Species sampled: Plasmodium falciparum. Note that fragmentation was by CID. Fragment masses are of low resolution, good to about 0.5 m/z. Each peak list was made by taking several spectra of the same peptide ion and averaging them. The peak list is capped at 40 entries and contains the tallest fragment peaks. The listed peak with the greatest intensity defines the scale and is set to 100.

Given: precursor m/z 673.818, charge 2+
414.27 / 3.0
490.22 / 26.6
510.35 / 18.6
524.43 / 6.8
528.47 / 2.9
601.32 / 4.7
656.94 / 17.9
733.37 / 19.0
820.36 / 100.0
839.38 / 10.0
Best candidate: EGINISNESNNR (good, 90%)
PTMs: none
Chemical formula: C52H87N19O23
Intensity explained: 90%
Order taken from the database: E1-I3, N7-E8, S9-R12
Annotation:
414.27  b4
490.22  y4
510.35  b5-17
524.43  y9^2
601.32  y5-18
733.37  y6
820.36  y7
839.38  b8-18